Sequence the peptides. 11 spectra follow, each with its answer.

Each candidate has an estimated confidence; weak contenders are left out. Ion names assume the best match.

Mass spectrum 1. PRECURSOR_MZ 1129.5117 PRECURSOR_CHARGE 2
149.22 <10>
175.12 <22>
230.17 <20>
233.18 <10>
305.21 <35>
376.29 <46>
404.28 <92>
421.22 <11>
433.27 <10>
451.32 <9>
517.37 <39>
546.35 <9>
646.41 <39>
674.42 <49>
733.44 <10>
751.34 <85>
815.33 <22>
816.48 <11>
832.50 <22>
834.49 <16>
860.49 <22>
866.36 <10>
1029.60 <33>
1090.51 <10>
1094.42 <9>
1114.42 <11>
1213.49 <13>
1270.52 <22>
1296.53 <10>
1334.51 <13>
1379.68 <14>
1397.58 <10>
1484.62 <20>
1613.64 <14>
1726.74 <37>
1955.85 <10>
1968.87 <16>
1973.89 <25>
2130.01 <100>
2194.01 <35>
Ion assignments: y1 = 175.12; cleaved tag = 305.21; a1 = 376.29; b1 = 404.28; y3-CH4SO = 421.22; b2 = 517.37; b3 = 646.41; b4 = 733.44; y6-CH4SO = 751.34; y6 = 815.33; b5-H2O = 816.48; b5 = 834.49; y7-CH4SO = 866.36; y10-CH4SO = 1213.49; b10-CH4SO = 1379.68
Leading candidate: [+304.2071]-VLESTM[+15.9949]VC[+45.9877]VDNSEYM[+15.9949]R
Match confidence: very likely
Taxon: Mus musculus

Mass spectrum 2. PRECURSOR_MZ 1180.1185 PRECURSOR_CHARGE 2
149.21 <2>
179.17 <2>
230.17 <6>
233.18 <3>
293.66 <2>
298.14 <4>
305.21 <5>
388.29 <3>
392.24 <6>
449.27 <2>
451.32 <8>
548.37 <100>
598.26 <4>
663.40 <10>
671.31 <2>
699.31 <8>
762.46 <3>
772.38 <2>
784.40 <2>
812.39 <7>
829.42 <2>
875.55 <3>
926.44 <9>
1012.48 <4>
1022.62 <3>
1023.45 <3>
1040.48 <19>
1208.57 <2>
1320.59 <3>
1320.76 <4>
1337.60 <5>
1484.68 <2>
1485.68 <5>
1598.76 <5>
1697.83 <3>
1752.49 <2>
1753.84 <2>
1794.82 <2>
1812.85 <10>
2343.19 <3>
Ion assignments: internal PAE = 298.14; cleaved tag = 305.21; b1 = 392.24; b2 = 449.27; y1 = 451.32; y2 = 548.37; b3 = 598.26; y3 = 663.40; a4 = 671.31; b4 = 699.31; y4 = 762.46; a5 = 784.40; b5 = 812.39; y5 = 875.55; b6 = 926.44; a7 = 1012.48; y6 = 1022.62; b7-NH3 = 1023.45; b7 = 1040.48; b9 = 1208.57; b10-NH3 = 1320.59; b10 = 1337.60; b11 = 1484.68; b14-NH3 = 1794.82
Leading candidate: [+304.2071]-SGC[+45.9877]TINNPAEFIVDPK[+304.2071]
Match confidence: very likely
Taxon: Mus musculus

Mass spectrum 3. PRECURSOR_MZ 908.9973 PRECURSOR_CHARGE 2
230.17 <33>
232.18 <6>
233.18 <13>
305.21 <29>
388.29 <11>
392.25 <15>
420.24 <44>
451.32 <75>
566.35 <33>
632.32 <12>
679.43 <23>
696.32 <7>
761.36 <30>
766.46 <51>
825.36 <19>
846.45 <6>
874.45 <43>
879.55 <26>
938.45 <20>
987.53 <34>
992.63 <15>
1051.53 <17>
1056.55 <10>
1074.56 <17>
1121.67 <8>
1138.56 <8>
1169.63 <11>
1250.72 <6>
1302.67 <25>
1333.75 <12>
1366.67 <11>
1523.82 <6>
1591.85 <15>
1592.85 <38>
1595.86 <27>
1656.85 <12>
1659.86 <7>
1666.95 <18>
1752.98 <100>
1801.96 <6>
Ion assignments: cleaved tag = 305.21; a1 = 392.25; b1 = 420.24; y1 = 451.32; y2 = 566.35; b3-CH4SO = 632.32; y3 = 679.43; b3 = 696.32; b4-CH4SO = 761.36; y4 = 766.46; b4 = 825.36; b5-CH4SO = 874.45; y5 = 879.55; b5 = 938.45; b6-CH4SO = 987.53; y6 = 992.63; b6 = 1051.53; b7-CH4SO = 1074.56; y7 = 1121.67; b7 = 1138.56; y8 = 1250.72; b9-CH4SO = 1302.67; y9-CH4SO = 1333.75; b9 = 1366.67
Leading candidate: [TMTpro]-DM[Oxidation]EELLSLDK[TMTpro]
Match confidence: near certain
Molecular formula: C66[13C]14H135N13[15N]4O27S
Precursor mass error: +0.8 ppm

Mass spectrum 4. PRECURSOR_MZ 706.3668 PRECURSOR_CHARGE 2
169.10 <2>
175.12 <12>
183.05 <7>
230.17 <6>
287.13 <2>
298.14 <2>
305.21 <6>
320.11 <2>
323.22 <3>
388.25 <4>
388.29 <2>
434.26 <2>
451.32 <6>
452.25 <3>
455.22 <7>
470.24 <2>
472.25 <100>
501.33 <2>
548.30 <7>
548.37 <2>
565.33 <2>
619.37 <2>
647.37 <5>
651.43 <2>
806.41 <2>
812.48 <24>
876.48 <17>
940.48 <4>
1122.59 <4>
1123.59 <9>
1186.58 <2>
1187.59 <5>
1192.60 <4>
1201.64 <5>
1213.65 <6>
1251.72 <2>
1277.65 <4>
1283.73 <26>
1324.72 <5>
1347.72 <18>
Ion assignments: internal PA = 169.10; y1 = 175.12; y2-NH3 = 287.13; internal PAE = 298.14; cleaved tag = 305.21; b1 = 452.25; y4-NH3 = 455.22; y4 = 472.25; b2-CH4SO = 501.33; b2 = 565.33; b5-CH4SO = 876.48; b5 = 940.48
Leading candidate: [TMTpro]-M[Oxidation]LM[Oxidation]LDPAER
Match confidence: near certain
Molecular formula: C53[13C]7H103N13[15N]2O19S2
Precursor mass error: +1.3 ppm
Taxon: Mus musculus

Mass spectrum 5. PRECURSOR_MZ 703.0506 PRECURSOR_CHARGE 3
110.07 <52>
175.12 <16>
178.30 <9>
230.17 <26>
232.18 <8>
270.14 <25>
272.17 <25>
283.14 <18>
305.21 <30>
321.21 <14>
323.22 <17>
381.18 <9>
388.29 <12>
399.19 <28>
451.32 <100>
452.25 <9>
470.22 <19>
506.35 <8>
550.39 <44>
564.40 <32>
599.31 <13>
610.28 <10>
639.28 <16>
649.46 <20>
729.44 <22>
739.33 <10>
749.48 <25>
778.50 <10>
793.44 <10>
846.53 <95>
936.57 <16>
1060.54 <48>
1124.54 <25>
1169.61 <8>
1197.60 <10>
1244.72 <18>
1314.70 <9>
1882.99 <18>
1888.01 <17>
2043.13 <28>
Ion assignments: immonium H = 110.07; internal PGQ = 283.14; cleaved tag = 305.21; y1 = 451.32; b1 = 452.25; y2 = 564.40; b4-CH4SO = 729.44; y4 = 749.48; b4 = 793.44; y5 = 846.53; b7-CH4SO = 1060.54; b7 = 1124.54; b8-CH4SO = 1197.60; y9 = 1314.70
Leading candidate: [TMTpro]-M[Oxidation]LLDSEDHPGQLK[TMTpro]
Match confidence: near certain
Molecular formula: C79[13C]14H153N19[15N]4O29S
Precursor mass error: +1.1 ppm
Taxon: Mus musculus

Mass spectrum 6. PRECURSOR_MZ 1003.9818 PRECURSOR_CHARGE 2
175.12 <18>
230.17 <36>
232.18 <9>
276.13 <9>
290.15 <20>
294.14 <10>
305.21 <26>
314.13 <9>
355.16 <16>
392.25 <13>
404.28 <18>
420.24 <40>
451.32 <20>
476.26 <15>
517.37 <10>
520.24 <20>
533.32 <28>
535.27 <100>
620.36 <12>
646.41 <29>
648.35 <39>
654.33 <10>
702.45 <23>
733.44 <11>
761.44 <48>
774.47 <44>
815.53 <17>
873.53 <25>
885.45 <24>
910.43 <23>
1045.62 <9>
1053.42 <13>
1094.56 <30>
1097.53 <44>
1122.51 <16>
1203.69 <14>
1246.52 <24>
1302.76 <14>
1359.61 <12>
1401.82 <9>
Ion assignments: cleaved tag = 305.21; a1 = 392.25; b1 = 420.24; b2 = 535.27; a3 = 620.36; b3 = 648.35; a4 = 733.44; b4 = 761.44; y5 = 885.45; b5 = 910.43; y7 = 1097.53; b7 = 1122.51; y8 = 1246.52; y9 = 1359.61
Leading candidate: [+304.2071]-DDILC[+45.9877]PDC[+45.9877]GK[+304.2071]DI
Match confidence: very likely
Taxon: Mus musculus

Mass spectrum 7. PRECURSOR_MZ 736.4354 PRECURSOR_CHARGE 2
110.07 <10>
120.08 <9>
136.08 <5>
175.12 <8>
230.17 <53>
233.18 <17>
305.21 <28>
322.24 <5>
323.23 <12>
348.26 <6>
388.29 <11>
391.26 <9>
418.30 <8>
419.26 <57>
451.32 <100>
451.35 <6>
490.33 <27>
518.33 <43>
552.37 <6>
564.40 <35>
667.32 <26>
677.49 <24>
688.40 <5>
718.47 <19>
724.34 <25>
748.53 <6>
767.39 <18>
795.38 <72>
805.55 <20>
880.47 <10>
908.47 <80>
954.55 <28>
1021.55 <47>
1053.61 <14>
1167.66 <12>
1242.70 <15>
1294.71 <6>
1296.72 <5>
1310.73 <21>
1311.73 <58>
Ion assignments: cleaved tag = 305.21; a1 = 391.26; b1 = 419.26; y1 = 451.32; a2 = 490.33; b2 = 518.33; y2 = 564.40; b3 = 667.32; y3 = 677.49; b4 = 724.34; y4 = 748.53; a5 = 767.39; b5 = 795.38; y5 = 805.55; a6 = 880.47; b6 = 908.47; y6 = 954.55; b7 = 1021.55; y7 = 1053.61
Leading candidate: [+304.2071]-NVC[+45.9877]GALIK[+304.2071]
Match confidence: very likely
Taxon: Mus musculus

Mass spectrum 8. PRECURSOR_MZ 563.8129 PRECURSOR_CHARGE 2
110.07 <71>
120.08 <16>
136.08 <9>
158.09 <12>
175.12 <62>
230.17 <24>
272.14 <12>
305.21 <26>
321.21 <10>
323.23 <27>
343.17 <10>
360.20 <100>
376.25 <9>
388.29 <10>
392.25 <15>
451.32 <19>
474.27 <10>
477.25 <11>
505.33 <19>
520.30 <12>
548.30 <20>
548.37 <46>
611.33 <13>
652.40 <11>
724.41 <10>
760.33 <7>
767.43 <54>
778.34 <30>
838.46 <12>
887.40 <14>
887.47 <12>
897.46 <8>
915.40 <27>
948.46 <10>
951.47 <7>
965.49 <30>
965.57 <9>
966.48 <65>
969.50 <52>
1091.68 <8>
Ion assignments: immonium F = 120.08; y1-NH3 = 158.09; y1 = 175.12; y2-NH3 = 272.14; cleaved tag = 305.21; y3-NH3 = 343.17; y3 = 360.20; b1 = 392.25; b2 = 505.33; b3 = 652.40; b4 = 767.43; b5 = 838.46
Leading candidate: [TMTpro]-SLFDANR
Match confidence: near certain
Molecular formula: C43[13C]7H80N12[15N]2O15
Precursor mass error: +0.8 ppm
Taxon: Mus musculus

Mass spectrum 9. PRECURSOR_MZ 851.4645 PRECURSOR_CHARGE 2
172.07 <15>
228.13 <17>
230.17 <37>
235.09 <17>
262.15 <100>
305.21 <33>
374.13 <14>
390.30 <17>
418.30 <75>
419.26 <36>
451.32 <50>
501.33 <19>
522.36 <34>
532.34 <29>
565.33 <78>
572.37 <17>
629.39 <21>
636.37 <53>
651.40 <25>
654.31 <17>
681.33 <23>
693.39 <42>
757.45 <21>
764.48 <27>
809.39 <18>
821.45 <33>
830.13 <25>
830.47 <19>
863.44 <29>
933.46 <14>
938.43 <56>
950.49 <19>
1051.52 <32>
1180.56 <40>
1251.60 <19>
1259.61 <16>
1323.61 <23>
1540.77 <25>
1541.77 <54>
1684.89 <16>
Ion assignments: cleaved tag = 305.21; b1 = 419.26; y1 = 451.32; y2 = 522.36; b2 = 532.34; y3 = 651.40; b3 = 681.33; y4 = 764.48; b4 = 809.39; b5 = 938.43; b6 = 1051.52; b7 = 1180.56; b8 = 1251.60
Leading candidate: [+304.2071]-NLC[+45.9877]QELEAK[+304.2071]
Match confidence: very likely
Taxon: Mus musculus

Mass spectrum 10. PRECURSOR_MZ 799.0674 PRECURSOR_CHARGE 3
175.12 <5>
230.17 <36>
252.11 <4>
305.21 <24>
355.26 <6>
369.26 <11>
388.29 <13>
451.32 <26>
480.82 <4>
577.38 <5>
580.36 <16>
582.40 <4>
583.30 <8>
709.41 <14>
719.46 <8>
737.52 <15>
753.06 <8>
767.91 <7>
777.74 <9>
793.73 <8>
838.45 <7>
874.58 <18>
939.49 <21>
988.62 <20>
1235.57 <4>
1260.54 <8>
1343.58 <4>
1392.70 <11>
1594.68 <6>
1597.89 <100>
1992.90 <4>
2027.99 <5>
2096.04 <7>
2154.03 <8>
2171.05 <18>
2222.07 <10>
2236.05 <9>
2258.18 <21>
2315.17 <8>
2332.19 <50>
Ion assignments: cleaved tag = 305.21; b1++ = 369.26; y1 = 451.32; y2 = 580.36; y3 = 709.41; b1 = 737.52; prec-CH4SO+++ = 777.74; y4 = 838.45; b2 = 874.58; y5 = 939.49; b3 = 988.62; y8 = 1260.54; y9-CH4SO = 1343.58; b7-CH4SO = 1392.70; y11-CH4SO = 1594.68
Leading candidate: [+304.2071]-K[+304.2071]HNM[+15.9949]C[+45.9877]GDTEEEK[+304.2071]
Match confidence: very likely
Taxon: Mus musculus

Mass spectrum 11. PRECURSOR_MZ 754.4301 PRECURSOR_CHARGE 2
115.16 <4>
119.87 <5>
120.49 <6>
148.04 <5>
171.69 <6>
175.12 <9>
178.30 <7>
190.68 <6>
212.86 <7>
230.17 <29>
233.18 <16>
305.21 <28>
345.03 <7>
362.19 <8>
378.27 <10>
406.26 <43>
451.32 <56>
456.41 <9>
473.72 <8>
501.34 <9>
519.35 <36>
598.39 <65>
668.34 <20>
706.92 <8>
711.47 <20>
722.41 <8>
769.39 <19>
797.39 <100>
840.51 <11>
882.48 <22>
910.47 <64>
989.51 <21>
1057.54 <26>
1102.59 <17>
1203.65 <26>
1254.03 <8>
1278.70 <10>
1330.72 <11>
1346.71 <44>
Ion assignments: cleaved tag = 305.21; a1 = 378.27; b1 = 406.26; y1 = 451.32; b2-H2O = 501.34; b2 = 519.35; y2 = 598.39; b3 = 668.34; y3 = 711.47; a4 = 769.39; b4 = 797.39; y4 = 840.51; a5 = 882.48; b5 = 910.47; y5 = 989.51; b6 = 1057.54; y6 = 1102.59
Leading candidate: [+304.2071]-TLC[+45.9877]EIFK[+304.2071]
Match confidence: very likely
Taxon: Mus musculus

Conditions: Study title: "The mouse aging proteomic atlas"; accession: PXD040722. The sample was sourced from Mus musculus. The peptides come from proteins digested with trypsin. The mass spectrometer used for acquisition was Orbitrap Fusion Lumos.